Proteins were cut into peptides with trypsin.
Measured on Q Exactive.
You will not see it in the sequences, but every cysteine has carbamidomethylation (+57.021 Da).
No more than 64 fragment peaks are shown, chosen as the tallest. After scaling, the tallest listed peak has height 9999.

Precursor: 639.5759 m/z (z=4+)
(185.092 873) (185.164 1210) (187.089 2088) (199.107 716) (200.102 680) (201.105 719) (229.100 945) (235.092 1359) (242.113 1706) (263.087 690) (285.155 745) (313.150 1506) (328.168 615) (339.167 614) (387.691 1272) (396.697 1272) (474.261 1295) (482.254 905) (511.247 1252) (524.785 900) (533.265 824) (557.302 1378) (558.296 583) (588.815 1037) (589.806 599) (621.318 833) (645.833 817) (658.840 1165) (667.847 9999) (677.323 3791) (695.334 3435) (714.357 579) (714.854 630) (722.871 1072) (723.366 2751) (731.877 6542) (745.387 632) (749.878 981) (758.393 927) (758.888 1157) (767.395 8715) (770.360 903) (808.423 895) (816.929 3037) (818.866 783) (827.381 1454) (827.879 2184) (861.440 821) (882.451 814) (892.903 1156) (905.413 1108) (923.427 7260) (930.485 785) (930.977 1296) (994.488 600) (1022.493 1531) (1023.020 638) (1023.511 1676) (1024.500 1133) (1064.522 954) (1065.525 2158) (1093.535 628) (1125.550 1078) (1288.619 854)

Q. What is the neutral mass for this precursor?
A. 2554.274 Da, which is the difference m/z − 1.00728 multiplied by 4.

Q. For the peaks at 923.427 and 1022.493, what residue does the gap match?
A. The two peaks differ by 99.066; this matches valine (V), residue mass 99.068.

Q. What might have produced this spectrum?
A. {"SPGAPTPSPMVAQGTQTPHRPSTPR": "highly likely"}

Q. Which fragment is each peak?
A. b(2) (185.09), internal PT (199.11), internal AQ (200.10), internal PM-CO (201.11), internal PM (229.10), b(3) (242.11), a(4) (285.16), b(4) (313.15), internal PMV (328.17), y(8)^2 (474.26), b(6) (511.25), y(9)^2 (524.79), y(5) (557.30), y(10)^2 (588.82), y(12)-H2O^2 (658.84), y(12)^2 (667.85), b(8)-H2O (677.32), b(8) (695.33), y(13)-H2O^2 (722.87), y(13)-NH3^2 (723.37), y(13)^2 (731.88), y(14)-H2O^2 (758.39), y(14)-NH3^2 (758.89), y(14)^2 (767.40), y(15)-NH3^2 (808.42), y(15)^2 (816.93), y(16)^2 (882.45), b(10)-H2O (905.41), b(10) (923.43), y(8)-NH3 (930.49), y(17)^2 (930.98), b(11) (1022.49), y(19)^2 (1023.02), b(12) (1093.54)

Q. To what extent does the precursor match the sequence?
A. Theoretical m/z = 639.5750, thus error = +1.3 ppm.

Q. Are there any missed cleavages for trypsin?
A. Count: 0.

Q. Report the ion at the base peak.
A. m/z 667.847 is identified as y(12)^2, representing the last 12 residues (GTQTPHRPSTPR), charge 2+.

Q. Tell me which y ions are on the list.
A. y5, y8, y9, y10, y12, y13, y14, y15, y16, y17 and y19.